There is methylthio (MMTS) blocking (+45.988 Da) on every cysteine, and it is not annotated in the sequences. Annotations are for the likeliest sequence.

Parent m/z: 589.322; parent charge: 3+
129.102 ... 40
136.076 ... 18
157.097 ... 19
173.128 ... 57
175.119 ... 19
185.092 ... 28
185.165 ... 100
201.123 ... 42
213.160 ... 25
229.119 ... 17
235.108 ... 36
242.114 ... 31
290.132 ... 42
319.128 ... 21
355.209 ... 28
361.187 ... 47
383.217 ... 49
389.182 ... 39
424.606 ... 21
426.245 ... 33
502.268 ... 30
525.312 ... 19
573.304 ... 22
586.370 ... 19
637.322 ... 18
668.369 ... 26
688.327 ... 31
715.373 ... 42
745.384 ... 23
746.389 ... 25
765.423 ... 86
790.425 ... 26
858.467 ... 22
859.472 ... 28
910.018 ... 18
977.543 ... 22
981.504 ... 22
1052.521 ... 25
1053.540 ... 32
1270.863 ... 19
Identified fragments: 129.102 [y1-H2O] | 185.165 [a2] | 201.123 [y2-NH3] | 213.160 [b2] | 242.114 [internal PSG] | 355.209 [y3] | 383.217 [y7^2+] | 389.182 [internal PSGF] | 426.245 [y4] | 502.268 [internal PSGFL] | 525.312 [y5] | 573.304 [internal PSGFLA] | 668.369 [y6] | 765.423 [y7] | 981.504 [y9] | 1052.521 [y10]
Peptide: VLPSGFLADTPE[Methyl]VAHAK, probability 90%
Modifications: methylation on E12 | Chemical formula: C81H128N20O24 | Monoisotopic mass: 1764.9410 Da | Precursor neutral mass: 1764.944 Da | Residues the ladder does not order: V1-L2, P3-L7, D9-T10, H15-K17

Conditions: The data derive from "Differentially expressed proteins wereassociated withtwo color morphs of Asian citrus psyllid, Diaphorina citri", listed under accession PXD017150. The sample was obtained from Diaphorina citri. Digestion enzyme: trypsin. Acquisition was done on Q Exactive.